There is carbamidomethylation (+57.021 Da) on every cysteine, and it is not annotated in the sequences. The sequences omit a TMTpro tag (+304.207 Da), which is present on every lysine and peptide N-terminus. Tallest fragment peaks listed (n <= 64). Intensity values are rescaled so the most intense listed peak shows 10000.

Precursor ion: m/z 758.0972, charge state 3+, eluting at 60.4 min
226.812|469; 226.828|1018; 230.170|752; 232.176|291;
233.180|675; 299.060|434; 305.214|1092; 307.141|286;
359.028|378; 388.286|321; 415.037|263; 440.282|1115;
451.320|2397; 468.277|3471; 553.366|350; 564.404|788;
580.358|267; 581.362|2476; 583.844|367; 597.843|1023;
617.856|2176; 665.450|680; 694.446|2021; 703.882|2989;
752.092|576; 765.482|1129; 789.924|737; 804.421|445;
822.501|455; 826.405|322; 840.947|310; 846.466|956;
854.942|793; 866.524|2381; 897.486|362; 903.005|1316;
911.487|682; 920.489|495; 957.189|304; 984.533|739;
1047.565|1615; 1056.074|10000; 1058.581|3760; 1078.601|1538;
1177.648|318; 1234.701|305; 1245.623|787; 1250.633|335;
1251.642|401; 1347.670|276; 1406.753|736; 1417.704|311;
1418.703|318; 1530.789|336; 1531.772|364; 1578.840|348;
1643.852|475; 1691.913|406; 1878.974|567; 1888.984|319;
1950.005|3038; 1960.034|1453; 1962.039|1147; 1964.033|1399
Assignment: YIIAGTDRPDSNTLK
Est. probability: 0.99
Formula: C88[13C]14H168N22[15N]4O31
Matched intensity: 49%
Bonds covered: 11 of 14
Species: Bdellovibrio bacteriovorus
Measured neutral mass: 2271.270 Da
Peak labels: 305.214 is cleaved tag; 440.282 is a1; 451.320 is y1; 468.277 is b1; 553.366 is a2; 564.404 is y2; 581.362 is b2; 597.843 is b8++; 617.856 is y8++; 665.450 is y3; 694.446 is b3; 703.882 is b10++; 752.092 is parent-H2O+++; 765.482 is b4; 789.924 is y12++; 804.421 is b12++; 822.501 is b5; 846.466 is y13++; 854.942 is b13++; 866.524 is y5; 903.005 is y14++; 911.487 is b14++; 1078.601 is y7; 1177.648 is b8-NH3; 1234.701 is y8; 1406.753 is b10; 1578.840 is y12; 1691.913 is y13

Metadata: The sample was prepared from Bdellovibrio bacteriovorus HD100. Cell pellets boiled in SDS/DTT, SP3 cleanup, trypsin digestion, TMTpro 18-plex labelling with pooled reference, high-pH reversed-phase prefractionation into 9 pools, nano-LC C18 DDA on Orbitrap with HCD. Digest: trypsin. Instrument for these spectra: Orbitrap Fusion Lumos.